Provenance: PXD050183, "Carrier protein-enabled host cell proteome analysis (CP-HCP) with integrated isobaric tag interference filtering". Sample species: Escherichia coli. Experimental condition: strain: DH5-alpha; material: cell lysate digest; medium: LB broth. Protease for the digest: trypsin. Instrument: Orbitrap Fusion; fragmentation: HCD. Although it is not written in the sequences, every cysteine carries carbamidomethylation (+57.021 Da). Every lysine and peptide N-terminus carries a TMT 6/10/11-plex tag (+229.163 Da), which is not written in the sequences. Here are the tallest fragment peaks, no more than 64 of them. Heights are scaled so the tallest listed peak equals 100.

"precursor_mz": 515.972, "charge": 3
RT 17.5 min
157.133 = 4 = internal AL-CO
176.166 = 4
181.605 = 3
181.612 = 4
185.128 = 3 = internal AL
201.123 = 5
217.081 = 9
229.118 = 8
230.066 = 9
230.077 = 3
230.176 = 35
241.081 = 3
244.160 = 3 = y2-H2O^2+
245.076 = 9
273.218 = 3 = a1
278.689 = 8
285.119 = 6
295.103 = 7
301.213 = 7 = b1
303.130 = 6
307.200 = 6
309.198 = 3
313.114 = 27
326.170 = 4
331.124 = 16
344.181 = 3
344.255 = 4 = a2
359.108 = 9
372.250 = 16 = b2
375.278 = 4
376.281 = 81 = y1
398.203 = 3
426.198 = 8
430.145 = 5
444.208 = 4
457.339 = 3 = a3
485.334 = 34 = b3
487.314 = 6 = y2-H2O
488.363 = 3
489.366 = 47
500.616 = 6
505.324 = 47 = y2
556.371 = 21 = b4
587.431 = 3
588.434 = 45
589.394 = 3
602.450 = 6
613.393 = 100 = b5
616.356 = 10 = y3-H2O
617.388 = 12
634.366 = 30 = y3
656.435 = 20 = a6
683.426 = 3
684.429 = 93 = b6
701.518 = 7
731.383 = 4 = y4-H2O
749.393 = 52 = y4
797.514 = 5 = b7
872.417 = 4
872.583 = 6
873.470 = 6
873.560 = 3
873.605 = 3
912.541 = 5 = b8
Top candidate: AALAGAIDEEK
How sure: 99%
Modifications: only the fixed ones; Source protein: Delta-aminolevulinic acid dehydratase (hemB, P0ACB2); Protein positions: 282-292; Protein's organism: Escherichia coli; Neutral mass: 1544.894 Da; Peptide ends: one end was not made by the enzyme